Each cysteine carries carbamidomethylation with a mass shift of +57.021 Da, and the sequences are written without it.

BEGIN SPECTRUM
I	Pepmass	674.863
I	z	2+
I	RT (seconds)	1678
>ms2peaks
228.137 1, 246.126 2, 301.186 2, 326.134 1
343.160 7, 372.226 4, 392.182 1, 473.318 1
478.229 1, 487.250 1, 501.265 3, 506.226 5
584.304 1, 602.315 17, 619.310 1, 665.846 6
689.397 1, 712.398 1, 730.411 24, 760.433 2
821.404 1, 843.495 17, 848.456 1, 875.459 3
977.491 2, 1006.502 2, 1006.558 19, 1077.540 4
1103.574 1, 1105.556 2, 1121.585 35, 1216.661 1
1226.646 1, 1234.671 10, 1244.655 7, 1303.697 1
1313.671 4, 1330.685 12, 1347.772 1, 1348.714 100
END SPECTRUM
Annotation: 1348.714 [precursor] | 1121.585 [y10] | 730.411 [y7] | 1006.558 [y9] | 602.315 [y6] | 843.495 [y8] | 1234.671 [y11] | 343.160 [b3] | 506.226 [b4] | 372.226 [y4] | 501.265 [y5] | 301.186 [y3] | 1105.556 [b10] | 977.491 [b8] | 478.229 [a4] | 619.310 [b5] | 392.182 [int(LDY)] | 326.134 [b3-17] | 1103.574 [y10-18] | 712.398 [y7-18] | 1216.661 [y11-18] | 584.304 [y6-18] | 848.456 [b7] | 228.137 [b2]
Suggested sequence: NLDYLKTQ(deam)AGPK
Reliability: almost certain, 99%
Modified residues: deamidation on Q8
Calculated monoisotopic mass: 1347.7034 Da
Backbone bonds with an ion: 10 of 11
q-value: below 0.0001
Order not shown by the fragments: P11-K12

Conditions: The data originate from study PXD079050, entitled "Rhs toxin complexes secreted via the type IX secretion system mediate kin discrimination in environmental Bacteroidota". Sample: Chryseobacterium nematophagum. Sample details: material: culture supernatant (secreted proteins); genotype: wild type; time: overnight culture; extract: TCA precipitation. Protein digestion was performed with trypsin. The data come from timsTOF HT.